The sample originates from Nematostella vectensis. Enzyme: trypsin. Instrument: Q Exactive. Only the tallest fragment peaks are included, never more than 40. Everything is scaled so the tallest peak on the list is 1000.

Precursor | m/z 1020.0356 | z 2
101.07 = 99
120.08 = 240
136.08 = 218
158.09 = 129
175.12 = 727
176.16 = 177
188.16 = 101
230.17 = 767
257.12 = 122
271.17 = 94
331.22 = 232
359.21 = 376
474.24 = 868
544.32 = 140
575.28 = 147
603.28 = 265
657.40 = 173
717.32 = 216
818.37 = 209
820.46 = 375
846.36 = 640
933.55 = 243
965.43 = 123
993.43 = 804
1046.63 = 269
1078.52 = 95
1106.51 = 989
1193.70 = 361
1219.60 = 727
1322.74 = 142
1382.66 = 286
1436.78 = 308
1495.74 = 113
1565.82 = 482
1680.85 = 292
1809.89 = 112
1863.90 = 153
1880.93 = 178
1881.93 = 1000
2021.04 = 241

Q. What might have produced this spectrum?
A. [TMT6plex]-EDENEFLIYIQQLR
Estimated probability: 99%
Other possibilities: none close

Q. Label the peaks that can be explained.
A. 101.07 -> immonium Q | 120.08 -> immonium F | 136.08 -> immonium Y | 158.09 -> y1-NH3 | 175.12 -> y1 | 230.17 -> cleaved tag | 257.12 -> internal-QQ | 271.17 -> y2-NH3 | 331.22 -> a1 | 359.21 -> b1 | 474.24 -> b2 | 544.32 -> y4 | 575.28 -> a3 | 603.28 -> b3 | 657.40 -> y5 | 717.32 -> b4 | 818.37 -> a5 | 820.46 -> y6 | 846.36 -> b5 | 933.55 -> y7 | 965.43 -> a6 | 993.43 -> b6 | 1046.63 -> y8 | 1078.52 -> a7 | 1106.51 -> b7 | 1193.70 -> y9 | 1219.60 -> b8 | 1322.74 -> y10 | 1382.66 -> b9 | 1436.78 -> y11 | 1495.74 -> b10 | 1565.82 -> y12 | 1680.85 -> y13

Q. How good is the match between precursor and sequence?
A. m/z calculated: 1020.0360. Resulting error: -0.4 ppm.

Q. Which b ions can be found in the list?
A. b1, b2, b3, b4, b5, b6, b7, b8, b9 and b10.

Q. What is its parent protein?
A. Uncharacterized protein (NEMVEDRAFT_v1g108851, A7S8G8), residues 128 to 141.

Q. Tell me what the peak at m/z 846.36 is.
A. It is b5 at m/z 846.36: the first 5 residues (EDENE), charge 1+.